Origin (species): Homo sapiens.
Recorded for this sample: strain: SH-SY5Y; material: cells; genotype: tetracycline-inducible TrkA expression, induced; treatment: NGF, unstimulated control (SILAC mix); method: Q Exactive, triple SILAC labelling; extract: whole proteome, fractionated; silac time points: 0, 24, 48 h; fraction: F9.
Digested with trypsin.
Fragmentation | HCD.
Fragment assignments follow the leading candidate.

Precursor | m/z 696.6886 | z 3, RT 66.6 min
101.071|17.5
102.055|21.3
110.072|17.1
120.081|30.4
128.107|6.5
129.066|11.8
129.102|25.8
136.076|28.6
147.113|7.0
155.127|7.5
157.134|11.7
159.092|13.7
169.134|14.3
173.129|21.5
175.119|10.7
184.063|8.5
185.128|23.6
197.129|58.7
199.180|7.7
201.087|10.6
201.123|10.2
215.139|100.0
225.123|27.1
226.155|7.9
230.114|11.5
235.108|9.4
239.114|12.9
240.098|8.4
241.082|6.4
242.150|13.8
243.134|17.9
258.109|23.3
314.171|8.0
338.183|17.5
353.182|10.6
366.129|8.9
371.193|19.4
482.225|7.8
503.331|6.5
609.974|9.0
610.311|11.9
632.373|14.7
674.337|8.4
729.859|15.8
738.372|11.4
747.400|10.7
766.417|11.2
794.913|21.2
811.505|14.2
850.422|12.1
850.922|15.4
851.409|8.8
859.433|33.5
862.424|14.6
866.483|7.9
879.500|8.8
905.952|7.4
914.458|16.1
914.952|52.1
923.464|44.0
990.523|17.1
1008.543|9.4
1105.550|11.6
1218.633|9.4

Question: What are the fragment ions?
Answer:
101.071 → immonium Q
102.055 → a1+
129.102 → y1-H2O+
147.113 → y1+
173.129 → internal SL-CO
201.123 → internal SL
215.139 → a2+
225.123 → b2-H2O+
230.114 → internal QE-CO
240.098 → internal QE-H2O
242.150 → internal IQ
243.134 → b2+
258.109 → internal QE
353.182 → b3-H2O+
371.193 → b3+
482.225 → b4-H2O+
503.331 → y4+
632.373 → y5+
674.337 → y11++
729.859 → y12-NH3++
738.372 → y12++
747.400 → y6+
794.913 → y13++
850.422 → y14-H2O++
850.922 → y14-NH3++
859.433 → y14++
862.424 → y7+
914.458 → y15-H2O++
914.952 → y15-NH3++
923.464 → y15++
990.523 → y8+
1105.550 → y9+
1218.633 → y10+

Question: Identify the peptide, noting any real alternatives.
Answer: (+42.01)-SIQEIQELDKDDESLRK - 0.99

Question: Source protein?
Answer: Rho GDP-dissociation inhibitor 1 (ARHGDIA, P52565), residues 34 to 50.

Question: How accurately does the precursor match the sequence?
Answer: From the calculated m/z, 696.6867, an error of +2.7 ppm follows.

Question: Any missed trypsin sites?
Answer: 2 in total, after K10 and R16.